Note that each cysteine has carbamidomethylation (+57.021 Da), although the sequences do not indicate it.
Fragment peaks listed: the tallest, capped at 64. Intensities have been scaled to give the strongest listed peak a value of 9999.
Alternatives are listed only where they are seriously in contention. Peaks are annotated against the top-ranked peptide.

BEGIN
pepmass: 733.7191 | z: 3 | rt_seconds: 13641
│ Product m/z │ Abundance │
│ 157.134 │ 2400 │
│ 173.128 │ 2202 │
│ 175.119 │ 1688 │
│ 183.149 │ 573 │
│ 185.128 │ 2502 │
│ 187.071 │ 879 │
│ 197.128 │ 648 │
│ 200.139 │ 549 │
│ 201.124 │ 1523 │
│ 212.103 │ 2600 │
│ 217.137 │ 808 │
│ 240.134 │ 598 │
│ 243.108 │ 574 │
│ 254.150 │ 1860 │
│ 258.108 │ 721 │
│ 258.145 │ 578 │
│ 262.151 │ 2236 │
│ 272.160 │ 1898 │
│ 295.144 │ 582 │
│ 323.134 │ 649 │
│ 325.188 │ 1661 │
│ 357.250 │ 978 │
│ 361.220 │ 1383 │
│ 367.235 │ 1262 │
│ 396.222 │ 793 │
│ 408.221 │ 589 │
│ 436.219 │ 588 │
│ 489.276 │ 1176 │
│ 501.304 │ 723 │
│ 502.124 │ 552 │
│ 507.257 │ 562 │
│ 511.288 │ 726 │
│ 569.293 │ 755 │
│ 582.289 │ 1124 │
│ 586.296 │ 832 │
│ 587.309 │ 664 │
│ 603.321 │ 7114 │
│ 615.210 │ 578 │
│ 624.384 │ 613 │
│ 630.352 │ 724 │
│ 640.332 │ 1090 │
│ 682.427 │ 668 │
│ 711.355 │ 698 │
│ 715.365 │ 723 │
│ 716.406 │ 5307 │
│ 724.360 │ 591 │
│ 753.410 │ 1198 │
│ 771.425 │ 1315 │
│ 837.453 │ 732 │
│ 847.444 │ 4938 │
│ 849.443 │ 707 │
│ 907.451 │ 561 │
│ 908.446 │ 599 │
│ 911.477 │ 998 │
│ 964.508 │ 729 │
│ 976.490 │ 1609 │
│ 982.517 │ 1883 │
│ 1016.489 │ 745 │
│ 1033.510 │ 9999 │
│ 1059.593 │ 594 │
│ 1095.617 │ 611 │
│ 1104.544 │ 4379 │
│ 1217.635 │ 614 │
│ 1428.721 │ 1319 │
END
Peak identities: y1 at 175.12; y2 at 262.15; y3 at 361.22; y4 at 489.28; y5 at 603.32; y6 at 716.41; y7 at 847.44; y8 at 976.49; y9 at 1033.51; y10 at 1104.54; y11 at 1217.64; y13 at 1428.72; y18++ at 964.51; b2 at 185.13; b3 at 272.16; b8 at 771.43; b10 at 982.52; b11 at 1095.62; y5-NH3 at 586.30; y9-NH3 at 1016.49; b3-H2O at 254.15; b4-H2O at 367.24; b6-H2O at 511.29; b8-H2O at 753.41; a2 at 157.13; internal LS-CO at 173.13; internal GE at 187.07; internal LS at 201.12; internal PN at 212.10; internal SLG-H2O at 240.13; internal NQ at 243.11; internal AGE at 258.11; internal SLG at 258.15; internal PNL at 325.19; internal PNLA at 396.22; internal PNLAGE at 582.29
First choice: ALSLGSLEPNLAGEMINQVSR, confident, 99%
Modified residues: none
Formula: C93H159N27O32S
Calculated mass: 2198.1365 Da
Mass error: -0.5 ppm
Explained intensity: 79%
Bond coverage: 14 of 20
From protein: Adhesion G-protein coupled receptor G2 (ADGRG2, Q8IZP9)
Position in protein: 387-407
Species: Homo sapiens
Observed mass: 2198.135 Da
Stretches of unproven order: A1-L2, L4-E8, P9-N10

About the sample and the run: Sampled organism(s): Homo sapiens. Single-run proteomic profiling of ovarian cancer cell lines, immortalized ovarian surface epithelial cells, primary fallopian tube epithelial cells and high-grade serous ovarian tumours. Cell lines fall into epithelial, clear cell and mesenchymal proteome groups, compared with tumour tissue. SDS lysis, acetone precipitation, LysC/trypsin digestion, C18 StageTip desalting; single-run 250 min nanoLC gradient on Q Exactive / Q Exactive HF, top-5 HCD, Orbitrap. Experimental condition: material: high-grade serous ovarian tumour tissue; clinical group: high-grade serous ovarian cancer. The proteins had been digested by trypsin. How were the ions fragmented? By HCD.